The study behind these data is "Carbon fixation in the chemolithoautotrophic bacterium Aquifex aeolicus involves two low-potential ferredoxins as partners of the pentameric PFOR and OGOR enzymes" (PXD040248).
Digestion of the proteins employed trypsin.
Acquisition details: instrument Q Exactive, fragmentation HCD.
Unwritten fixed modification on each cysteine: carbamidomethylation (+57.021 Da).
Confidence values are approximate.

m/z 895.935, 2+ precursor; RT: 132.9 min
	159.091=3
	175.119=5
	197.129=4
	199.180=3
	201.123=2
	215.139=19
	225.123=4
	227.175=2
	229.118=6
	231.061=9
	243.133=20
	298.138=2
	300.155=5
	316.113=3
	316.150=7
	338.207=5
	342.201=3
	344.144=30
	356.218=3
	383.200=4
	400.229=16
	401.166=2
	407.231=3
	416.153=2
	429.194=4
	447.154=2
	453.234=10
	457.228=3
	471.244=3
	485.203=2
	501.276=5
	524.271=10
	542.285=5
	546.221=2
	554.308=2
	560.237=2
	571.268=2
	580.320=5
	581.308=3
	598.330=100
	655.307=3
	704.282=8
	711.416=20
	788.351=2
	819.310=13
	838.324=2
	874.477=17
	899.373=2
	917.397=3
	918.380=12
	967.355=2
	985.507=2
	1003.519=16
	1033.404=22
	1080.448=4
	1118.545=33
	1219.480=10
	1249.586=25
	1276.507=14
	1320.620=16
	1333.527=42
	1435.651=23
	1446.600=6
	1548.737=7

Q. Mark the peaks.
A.
175.119	y1 +R
400.229	y3 +PQ
501.276	y4 +T
598.330	y5 +P
711.416	y6 +I
874.477	y7 +Y
1003.519	y8 +E
1118.545	y9 +D
1249.586	y10 +M
1320.620	y11 +A
1435.651	y12 +N(deam)
1548.737	y13 +L
243.133	b2 +EL
356.218	b3 +L
471.244	b4 +N(deam)
542.285	b5 +A
788.351	b7 +MD
917.397	b8 +E
1080.448	b9 +Y
383.200	y3-17
580.320	y5-18
581.308	y5-17
985.507	y8-18
225.123	b2-18
338.207	b3-18
453.234	b4-18
524.271	b5-18
655.307	b6-18
899.373	b8-18
215.139	a2
199.180	int LL-28
201.123	int LN(deam)-28
227.175	int LL
229.118	int LN(deam)
300.155	int LN(deam)A
342.201	int LLN(deam)
447.154	int AMDE

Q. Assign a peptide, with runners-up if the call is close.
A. ELLN(deam)AMDEYIPTPQR (confidence 99%)

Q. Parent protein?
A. Elongation factor Tu (tufA, O66429), residues 200 to 214.

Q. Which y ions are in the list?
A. y1, y3, y4, y5, y6, y7, y8, y9, y10, y11, y12 and y13.

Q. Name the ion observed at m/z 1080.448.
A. The ion observed at m/z 1080.448 is b9. It represents the first 9 residues (ELLNAMDEY), charge 1+.